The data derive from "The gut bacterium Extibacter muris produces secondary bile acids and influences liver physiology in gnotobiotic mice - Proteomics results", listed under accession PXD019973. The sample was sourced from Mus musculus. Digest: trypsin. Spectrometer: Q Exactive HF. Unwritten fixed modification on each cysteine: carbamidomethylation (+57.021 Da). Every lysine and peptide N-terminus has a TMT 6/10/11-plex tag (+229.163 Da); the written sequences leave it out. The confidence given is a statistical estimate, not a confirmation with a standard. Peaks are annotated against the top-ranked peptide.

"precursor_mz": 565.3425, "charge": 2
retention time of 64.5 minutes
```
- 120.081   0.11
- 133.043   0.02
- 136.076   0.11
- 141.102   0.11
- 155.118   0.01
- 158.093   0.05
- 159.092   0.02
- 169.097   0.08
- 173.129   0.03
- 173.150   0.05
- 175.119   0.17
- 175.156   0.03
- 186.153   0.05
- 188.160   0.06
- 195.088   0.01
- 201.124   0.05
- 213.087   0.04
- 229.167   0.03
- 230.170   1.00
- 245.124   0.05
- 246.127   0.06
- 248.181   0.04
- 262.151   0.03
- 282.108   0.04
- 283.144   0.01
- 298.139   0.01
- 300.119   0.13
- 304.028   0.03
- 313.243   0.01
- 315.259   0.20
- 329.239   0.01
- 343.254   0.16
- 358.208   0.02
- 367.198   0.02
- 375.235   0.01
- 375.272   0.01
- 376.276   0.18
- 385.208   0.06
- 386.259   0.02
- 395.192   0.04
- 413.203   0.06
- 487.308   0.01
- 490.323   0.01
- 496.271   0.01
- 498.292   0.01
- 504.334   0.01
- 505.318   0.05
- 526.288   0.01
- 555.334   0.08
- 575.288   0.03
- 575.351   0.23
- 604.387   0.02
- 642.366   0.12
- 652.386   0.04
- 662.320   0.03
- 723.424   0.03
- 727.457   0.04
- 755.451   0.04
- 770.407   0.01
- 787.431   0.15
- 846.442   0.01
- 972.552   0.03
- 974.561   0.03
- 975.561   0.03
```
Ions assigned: 175.119 = y1 +R, 262.151 = y2 +S, 375.235 = y3 +I, 575.351 = y5 +SI, 787.431 = y7 +PD, 343.254 = b1 +I, 555.334 = b3 +PD, 642.366 = b4 +S, 755.451 = b5 +I, 158.093 = y1-NH3, 245.124 = y2-NH3, 358.208 = y3-NH3, 770.407 = y7-NH3, 315.259 = a1, 727.457 = a5, 282.108 = int PDS-H2O, 300.119 = int PDS, 413.203 = int PDSI, 526.288 = int PDSII, 230.170 = cleaved tag
Likeliest peptide: IPDSIISR
Confidence in the match: 0.99
Monoisotopic mass: 1128.6706 Da; Explained intensity: 61%; Bonds covered: 6 of 7; Species: Mus musculus; Precursor neutral mass: 1128.670 Da; Residues whose order the peaks leave open: P2-D3